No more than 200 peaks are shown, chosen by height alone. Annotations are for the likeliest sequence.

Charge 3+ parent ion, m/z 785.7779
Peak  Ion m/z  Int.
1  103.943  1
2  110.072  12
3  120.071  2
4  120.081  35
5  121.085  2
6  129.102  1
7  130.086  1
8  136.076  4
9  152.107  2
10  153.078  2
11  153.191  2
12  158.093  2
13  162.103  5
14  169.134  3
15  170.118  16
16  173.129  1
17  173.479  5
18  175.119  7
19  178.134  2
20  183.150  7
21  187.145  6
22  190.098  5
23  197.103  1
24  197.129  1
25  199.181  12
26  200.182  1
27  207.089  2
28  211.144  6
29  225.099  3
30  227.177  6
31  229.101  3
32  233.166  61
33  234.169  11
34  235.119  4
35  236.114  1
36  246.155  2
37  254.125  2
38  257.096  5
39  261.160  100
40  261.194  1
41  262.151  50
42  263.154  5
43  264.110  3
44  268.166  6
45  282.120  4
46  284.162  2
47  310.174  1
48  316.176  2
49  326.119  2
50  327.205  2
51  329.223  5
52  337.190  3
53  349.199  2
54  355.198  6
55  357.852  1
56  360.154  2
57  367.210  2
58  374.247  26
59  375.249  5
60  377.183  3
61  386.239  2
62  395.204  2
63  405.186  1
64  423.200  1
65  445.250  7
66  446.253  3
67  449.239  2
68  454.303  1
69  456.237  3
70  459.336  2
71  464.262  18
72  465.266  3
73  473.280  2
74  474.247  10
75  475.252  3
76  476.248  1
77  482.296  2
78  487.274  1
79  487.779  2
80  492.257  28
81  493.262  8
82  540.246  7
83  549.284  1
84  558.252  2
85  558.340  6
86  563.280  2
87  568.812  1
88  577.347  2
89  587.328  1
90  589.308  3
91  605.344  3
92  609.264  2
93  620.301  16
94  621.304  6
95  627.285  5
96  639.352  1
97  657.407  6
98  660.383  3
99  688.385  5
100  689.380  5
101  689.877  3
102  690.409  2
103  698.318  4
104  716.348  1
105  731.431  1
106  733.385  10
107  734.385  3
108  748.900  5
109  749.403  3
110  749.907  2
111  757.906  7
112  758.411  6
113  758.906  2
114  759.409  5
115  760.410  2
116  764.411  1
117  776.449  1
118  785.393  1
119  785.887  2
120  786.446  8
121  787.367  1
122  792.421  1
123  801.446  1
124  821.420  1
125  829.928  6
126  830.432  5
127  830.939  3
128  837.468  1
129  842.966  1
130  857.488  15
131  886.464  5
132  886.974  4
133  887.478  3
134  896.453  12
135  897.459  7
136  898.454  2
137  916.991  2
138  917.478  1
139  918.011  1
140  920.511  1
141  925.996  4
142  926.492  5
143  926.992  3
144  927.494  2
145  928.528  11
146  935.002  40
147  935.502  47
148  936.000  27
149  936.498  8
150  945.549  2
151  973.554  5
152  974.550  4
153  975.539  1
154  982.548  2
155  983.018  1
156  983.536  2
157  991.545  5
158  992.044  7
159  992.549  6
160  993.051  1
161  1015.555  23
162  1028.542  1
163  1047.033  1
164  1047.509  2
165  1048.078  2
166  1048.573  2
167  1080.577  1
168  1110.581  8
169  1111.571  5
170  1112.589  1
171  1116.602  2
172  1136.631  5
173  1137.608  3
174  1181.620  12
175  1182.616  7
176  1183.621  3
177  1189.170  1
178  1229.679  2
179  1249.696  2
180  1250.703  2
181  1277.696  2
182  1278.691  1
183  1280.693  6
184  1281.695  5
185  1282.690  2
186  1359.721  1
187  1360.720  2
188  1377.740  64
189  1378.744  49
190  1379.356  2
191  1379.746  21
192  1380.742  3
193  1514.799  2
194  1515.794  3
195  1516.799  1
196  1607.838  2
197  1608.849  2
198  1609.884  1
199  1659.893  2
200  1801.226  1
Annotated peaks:
b(2)	261.160
y(12)	1377.740
a(2)	233.166
y(2)	262.151
y(12)+i	1378.744
y(17)(2+)+i	935.502
y(17)(2+)	935.002
imm. F	120.081
PLGSH internal	492.257
y(17)(2+)+2i	936.000
b(3)	374.247
y(12)+2i	1379.746
y(6)	620.301
y(8)	896.453
y(10)	1181.620
LI-CO internal	199.181
imm. H	110.072
a(2)+i	234.169
y(7)	733.385
y(9)	1110.581
y(17)(2+)+3i	936.498
PLGSH internal+i	493.262
y(1)	175.119
y(10)+i	1182.616
y(13)(2+)	757.906
y(18)(2+)+i	992.044
y(8)+i	897.459
IP-CO internal	183.150
y(13)(2+)+i	758.411
PLGS internal	355.198
y(18)(2+)+2i	992.549
y(15)(2+)	829.928
y(11)	1280.693
LI internal	227.177
PLG internal	268.166
IP internal	211.144
y(6)+i	621.304
y(17)-NH3(2+)	926.492
y(2)+i	263.154
b(3)+i	375.249
y(15)(2+)+i	830.432
y(13)-H2O(2+)	748.900
y(12)(2+)	689.380
y(16)(2+)	886.464
y(18)(2+)	991.545
y(11)+i	1281.695
imm. Y	136.076
GSH internal	282.120
y(17)-H2O(2+)	925.996
HP internal	235.119
y(16)(2+)+i	886.974
y(7)+i	734.385
SH internal	225.099
y(3)	377.183
PLGSHP internal	589.308
y(13)-H2O(2+)+i	749.403
y(17)-NH3(2+)+i	926.992
y(10)+2i	1183.621
y(12)(2+)+i	689.877
y(12)+3i	1380.742
GSH-H2O internal	264.110
y(13)+i	1515.794
y(15)(2+)+2i	830.939
PV-CO internal	169.134
y(16)(2+)+2i	887.478
y(19)(2+)	1048.078
PVAK(hib) internal	482.296
y(18)-H2O(2+)	982.548
y(19)(2+)+i	1048.573
y(5)	563.280
imm. F+i	121.085
y(12)-NH3	1360.720
y(1)-NH3	158.093
y(17)-NH3(2+)+2i	927.494
LGSH internal	395.204
AK(hib)Y internal	449.239
y(13)-H2O(2+)+2i	749.907
y(13)	1514.799
y(11)+2i	1282.690
SH-H2O internal	207.089
y(3)-NH3	360.154
y(4)	476.248
y(12)-H2O	1359.721
y(18)(2+)+3i	993.051
LI-CO internal+i	200.182
y(7)-NH3	716.348
SH-CO internal	197.103
y(13)+2i	1516.799
y(18)-NH3(2+)	983.018
y(15)-NH3(2+)	821.420
PV internal	197.129
y(14)-H2O(2+)	792.421
Possible identities:
* FLIIPLGSHPVAK(hib)YLGSVDSR | very likely, 90%
Elemental formula: C110H175N27O30 | Monoisotopic mass: 2354.2998 Da | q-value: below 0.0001 | Protein match: Phosphofurin acidic cluster sorting protein 1 (Pacs1, Q8K212) | Residues: 657-677 | Precursor neutral mass: 2354.312 Da

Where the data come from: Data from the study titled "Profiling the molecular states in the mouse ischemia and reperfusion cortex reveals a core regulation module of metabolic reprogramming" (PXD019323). Source species: Mus musculus. Brain tissue lysed in 8 M urea, reduced, alkylated, trypsin digested; lactylpeptides enriched with pan anti-lactyllysine antibody beads; nanoLC (EASY-nLC 1000, 15 cm C18) on Q Exactive Plus, DDA top 12. Proteins were digested with trypsin. Instrument: Q Exactive Plus; fragmentation: HCD.